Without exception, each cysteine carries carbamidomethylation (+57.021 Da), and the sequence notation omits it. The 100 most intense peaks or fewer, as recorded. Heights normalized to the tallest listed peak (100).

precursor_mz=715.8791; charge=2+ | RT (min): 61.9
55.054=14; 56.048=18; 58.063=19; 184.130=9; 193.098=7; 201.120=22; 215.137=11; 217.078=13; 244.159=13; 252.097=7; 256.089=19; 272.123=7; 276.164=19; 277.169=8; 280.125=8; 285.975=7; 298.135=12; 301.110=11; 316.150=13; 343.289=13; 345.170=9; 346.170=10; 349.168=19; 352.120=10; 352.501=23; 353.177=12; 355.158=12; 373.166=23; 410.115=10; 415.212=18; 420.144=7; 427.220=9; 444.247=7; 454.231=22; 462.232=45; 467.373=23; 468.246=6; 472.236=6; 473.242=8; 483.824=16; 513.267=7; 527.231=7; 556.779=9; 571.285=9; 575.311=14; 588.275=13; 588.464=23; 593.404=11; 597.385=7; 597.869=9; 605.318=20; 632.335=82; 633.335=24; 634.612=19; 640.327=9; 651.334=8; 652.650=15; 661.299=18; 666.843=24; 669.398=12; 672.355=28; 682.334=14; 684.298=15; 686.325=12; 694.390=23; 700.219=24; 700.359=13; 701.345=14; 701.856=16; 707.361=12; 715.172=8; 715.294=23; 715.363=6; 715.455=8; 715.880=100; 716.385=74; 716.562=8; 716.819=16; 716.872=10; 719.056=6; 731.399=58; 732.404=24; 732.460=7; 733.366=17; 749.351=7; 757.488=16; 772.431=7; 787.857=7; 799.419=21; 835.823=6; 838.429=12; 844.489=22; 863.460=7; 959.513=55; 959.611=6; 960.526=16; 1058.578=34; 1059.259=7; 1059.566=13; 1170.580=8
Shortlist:
* VGDTVDIVGLGETR (0.99)
Modifications: none; Elemental formula: C60H103N17O23; Calculated mass: 1429.7413 Da; Precursor mass error: +1.7 ppm; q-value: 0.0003; Neutral mass: 1429.744 Da; Residues the ladder does not order: V1-D3, G11-E12, T13-R14
Labelled peaks:
  276.164 y2 +TR
  462.232 y4 +GE
  575.311 y5 +L
  632.335 y6 +G
  731.399 y7 +V
  844.489 y8 +I
  959.513 y9 +D
  1058.578 y10 +V
  272.123 b3 +VGD
  373.166 b4 +T
  472.236 b5 +V
  700.359 b7 +DI
  799.419 b8 +V
  355.158 b4-H2O
  454.231 b5-H2O
  682.334 b7-H2O
  838.429 b9-H2O
  444.247 a5
  672.355 a7
  707.361 prec-NH3 2+
  715.880 prec 2+
  316.150 internal DTV
  277.169 y2 M+1
  633.335 y6 M+1
  716.385 prec 2+ M+1
  732.404 y7 M+1

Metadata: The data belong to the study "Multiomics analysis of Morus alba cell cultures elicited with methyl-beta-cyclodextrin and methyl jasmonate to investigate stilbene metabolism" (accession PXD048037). The sample originates from Morus alba. Recorded for this sample: material: suspension culture cells; extract: total protein, phenol extraction, tryptic digest. Proteins were proteolysed with trypsin. Mass spectrometer: 6550 iFunnel Q-TOF LC/MS. Fragmentation method: CID.